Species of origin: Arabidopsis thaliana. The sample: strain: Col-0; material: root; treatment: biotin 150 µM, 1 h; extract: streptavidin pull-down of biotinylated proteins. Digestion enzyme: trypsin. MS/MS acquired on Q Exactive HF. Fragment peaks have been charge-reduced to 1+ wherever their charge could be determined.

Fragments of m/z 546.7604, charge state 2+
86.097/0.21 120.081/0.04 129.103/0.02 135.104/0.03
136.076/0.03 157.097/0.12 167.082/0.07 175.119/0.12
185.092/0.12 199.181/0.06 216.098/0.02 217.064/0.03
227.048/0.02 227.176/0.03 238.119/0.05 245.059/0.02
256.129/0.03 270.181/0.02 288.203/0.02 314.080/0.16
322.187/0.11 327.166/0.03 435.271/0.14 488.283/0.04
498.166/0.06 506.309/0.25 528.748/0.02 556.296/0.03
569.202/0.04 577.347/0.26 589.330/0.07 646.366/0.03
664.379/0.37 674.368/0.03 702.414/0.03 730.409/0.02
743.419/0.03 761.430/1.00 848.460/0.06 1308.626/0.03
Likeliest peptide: C[Pyro-carbamidomethyl]TSPSAALFR, leaning, 75%
Marked peaks: 86.097 = imm L/I, 120.081 = imm F, 157.097 = int(SP-CO), 167.082 = int(SP-H2O), 175.119 = y1+, 185.092 = int(SP), 217.064 = a2+, 227.048 = b2-H2O+, 238.119 = int(PSA-H2O), 245.059 = b2+, 256.129 = int(PSA), 314.080 = b3-H2O+, 322.187 = y2+, 327.166 = int(PSAA), 435.271 = y3+, 498.166 = b5-H2O+, 506.309 = y4+, 569.202 = b6-H2O+, 577.347 = y5+, 646.366 = y6-H2O+, 664.379 = y6+, 743.419 = y7-H2O+, 761.430 = y7+, 848.460 = y8+